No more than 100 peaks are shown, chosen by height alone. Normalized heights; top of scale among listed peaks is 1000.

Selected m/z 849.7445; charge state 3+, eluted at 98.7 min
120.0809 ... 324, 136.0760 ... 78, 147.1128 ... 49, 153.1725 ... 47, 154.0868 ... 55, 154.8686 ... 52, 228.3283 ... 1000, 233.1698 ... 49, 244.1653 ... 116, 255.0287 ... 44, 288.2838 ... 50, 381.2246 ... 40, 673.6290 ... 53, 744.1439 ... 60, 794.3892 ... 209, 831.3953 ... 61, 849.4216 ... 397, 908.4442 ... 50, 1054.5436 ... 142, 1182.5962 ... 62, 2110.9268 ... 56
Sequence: QEDFIQSIADAFQFISYYHPK
Estimated confidence: 90%
Modifications: none
Chemical formula: C120H167N27O35
Calculated mass: 2546.2118 Da
Share of listed intensity explained: 34%
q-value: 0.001
From protein: Fumarate hydratase class I (fumB, A0AAX2J2G3)
Position in protein: 6-26
Taxon: Kingella kingae
Precursor neutral mass: 2546.212 Da
Annotated peaks:
ion	m/z
F immonium	120.08
y6	794.39
y8	1054.54
y2	244.17
Y immonium	136.08
y9	1182.60
y1	147.11
y3	381.22

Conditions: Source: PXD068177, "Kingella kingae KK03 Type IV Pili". The biological material was derived from Kingella kingae PYKK081. Sample details: strain: KK03; genotype: wild type; material: purified type IV pili; medium: chocolate agar. The sample was digested using trypsin. Acquisition instrument: Orbitrap Exploris 480.